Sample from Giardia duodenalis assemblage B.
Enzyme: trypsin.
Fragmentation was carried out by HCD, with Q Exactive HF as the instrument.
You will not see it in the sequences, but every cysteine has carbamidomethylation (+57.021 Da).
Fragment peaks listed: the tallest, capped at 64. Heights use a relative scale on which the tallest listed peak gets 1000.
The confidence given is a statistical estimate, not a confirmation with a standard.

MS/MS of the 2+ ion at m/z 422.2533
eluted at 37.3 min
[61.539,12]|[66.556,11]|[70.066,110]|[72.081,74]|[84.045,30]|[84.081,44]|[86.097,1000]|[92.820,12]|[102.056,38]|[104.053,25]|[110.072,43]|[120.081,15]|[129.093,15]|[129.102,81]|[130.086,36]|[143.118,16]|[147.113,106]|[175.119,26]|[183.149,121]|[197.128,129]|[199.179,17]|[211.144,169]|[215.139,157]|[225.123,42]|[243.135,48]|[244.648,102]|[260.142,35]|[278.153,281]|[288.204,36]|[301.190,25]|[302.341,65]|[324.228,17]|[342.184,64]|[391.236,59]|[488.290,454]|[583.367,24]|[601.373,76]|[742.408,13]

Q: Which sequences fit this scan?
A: ELLPIMK
Assignment confidence: very high, 99%

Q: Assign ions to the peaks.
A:
70.066,P immonium
84.045,E-H2O immonium
84.081,K-NH3 immonium
86.097,L/I immonium
102.056,a1
104.053,M immonium
129.102,y1-H2O
130.086,y1-NH3
147.113,y1
183.149,LP-CO internal
211.144,LP internal
215.139,a2
225.123,b2-H2O
243.135,b2
244.648,y4++
260.142,y2-H2O
278.153,y2
301.190,y5++
324.228,LLP internal
342.184,PIM internal
391.236,y3
488.290,y4
601.373,y5

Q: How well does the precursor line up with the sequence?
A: Calculated m/z 422.2541 implies an error of -1.8 ppm.

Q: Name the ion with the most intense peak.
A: The signal at m/z 86.097 is annotated L/I immonium: the immonium ion of leucine or isoleucine.

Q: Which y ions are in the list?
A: y1, y2, y3, y4 and y5.